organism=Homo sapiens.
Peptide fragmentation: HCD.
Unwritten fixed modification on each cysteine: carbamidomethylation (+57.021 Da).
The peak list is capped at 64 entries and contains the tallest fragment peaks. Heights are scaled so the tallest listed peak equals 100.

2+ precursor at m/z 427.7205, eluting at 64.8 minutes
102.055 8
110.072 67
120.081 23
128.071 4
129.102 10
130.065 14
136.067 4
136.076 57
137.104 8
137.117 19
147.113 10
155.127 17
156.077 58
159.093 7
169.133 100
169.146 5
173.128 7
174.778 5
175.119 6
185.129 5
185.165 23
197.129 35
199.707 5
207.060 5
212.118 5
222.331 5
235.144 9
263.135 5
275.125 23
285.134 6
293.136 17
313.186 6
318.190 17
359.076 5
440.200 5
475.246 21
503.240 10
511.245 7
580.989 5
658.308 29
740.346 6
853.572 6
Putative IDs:
1. PVFAFHH (0.98)
Modifications: none
From protein: Probable ATP-dependent RNA helicase DDX17 (DDX17, Q92841)
Organism: Homo sapiens
Precursor neutral mass: 853.426 Da
Order taken from the database: P1-V2
Fragment assignments: 110.072 H immonium, 120.081 F immonium, 156.077 y1, 169.133 a2, 197.129 b2, 275.125 y2-H2O, 285.134 FH internal, 293.136 y2, 440.200 y3, 503.240 FAFH internal, 511.245 y4, 658.308 y5